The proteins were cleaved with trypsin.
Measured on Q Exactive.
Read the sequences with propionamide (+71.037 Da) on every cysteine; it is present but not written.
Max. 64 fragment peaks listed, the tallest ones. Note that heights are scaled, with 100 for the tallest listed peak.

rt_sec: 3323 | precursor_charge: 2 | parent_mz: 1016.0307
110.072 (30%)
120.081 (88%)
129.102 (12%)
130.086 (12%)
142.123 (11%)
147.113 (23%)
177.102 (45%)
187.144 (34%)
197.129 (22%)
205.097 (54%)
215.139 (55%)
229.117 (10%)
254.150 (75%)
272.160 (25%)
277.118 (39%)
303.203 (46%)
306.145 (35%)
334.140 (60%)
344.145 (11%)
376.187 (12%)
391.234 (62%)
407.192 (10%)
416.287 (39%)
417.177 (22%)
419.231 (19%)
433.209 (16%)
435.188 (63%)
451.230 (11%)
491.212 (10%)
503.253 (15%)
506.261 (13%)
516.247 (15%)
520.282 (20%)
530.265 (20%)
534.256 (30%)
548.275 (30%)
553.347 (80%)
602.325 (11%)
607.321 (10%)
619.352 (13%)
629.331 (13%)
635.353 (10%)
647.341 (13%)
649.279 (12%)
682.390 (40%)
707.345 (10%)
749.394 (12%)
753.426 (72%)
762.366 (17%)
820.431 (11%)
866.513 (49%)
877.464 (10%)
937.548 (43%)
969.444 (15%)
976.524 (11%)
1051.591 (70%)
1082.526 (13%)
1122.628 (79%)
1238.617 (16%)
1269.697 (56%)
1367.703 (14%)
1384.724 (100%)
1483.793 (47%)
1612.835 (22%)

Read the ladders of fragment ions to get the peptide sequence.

The precursor sits at m/z 1016.0307 with charge 2+, so the neutral mass is 2030.047 Da.

y series read C-terminus first; origin at water plus a proton (19.018):
y1 147.113: +128.095 = K
y 303.203: +156.090 = perhaps R, or G + V (order unknown)
y 416.287: +113.084 = L/I
y 553.347: +137.060 = H
y 682.390: +129.043 = E
y 753.426: +71.036 = A
y 866.513: +113.087 = L/I
y 937.548: +71.035 = A
y 1051.591: +114.043 = N
y 1122.628: +71.037 = A
y 1269.697: +147.069 = F
y 1384.724: +115.027 = D
y 1483.793: +99.069 = V
y 1612.835: +129.042 = E
Last y ion to whole peptide (MH+): 418.22 = a gap (residues unknown)

b ions: N-terminus first, starting mass one proton (1.007):
b2 215.139: +214.132 = perhaps L/I + T (order unknown)
b3 272.160: +57.021 = G
b4 419.231: +147.071 = F
b5 548.275: +129.044 = E
b6 647.341: +99.066 = V
b7 762.366: +115.025 = D

Putting the steps together: <gap 214.132>GFEVDFANALAEHL<gap 156.090>K. This is not a full sequence. I and L are not distinguished.

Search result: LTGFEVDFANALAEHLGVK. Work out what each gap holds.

LT weighs 214.132, for the gap of 214.132.
GV weighs 156.090, for the gap of 156.090.
Calculated mass 2030.047 Da; observed 2030.047 Da.

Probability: 99%
Peak labels: 1384.724: y13+ | 120.081: imm. F | 553.347: y5+ | 1122.628: y11+ | 254.150: b3-H2O+ | 753.426: y7+ | 1051.591: y10+ | 435.188: TGFE internal | 391.234: a4+ | 334.140: GFE internal | 1269.697: y12+ | 215.139: b2+ | 205.097: GF internal | 866.513: y8+ | 1483.793: y14+ | 303.203: y3+ | 177.102: GF-CO internal | 937.548: y9+ | 682.390: y6+ | 416.287: y4+ | 277.118: FE internal | 306.145: TGF internal | 187.144: a2+ | 548.275: b5+ | 110.072: imm. H | 272.160: b3+ | 147.113: y1+ | 1612.835: y15+ | 197.129: b2-H2O+ | 530.265: b5-H2O+ | 419.231: b4+ | 762.366: b7+ | 433.209: GFEV internal | 1367.703: y13-NH3+ | 629.331: b6-H2O+ | 647.341: b6+ | 376.187: FEV internal | 129.102: y1-H2O+ | 130.086: y1-NH3+ | 344.145: EVD internal | 451.230: LAEH internal | 229.117: EV internal | 635.353: y12++ | 491.212: FEVD internal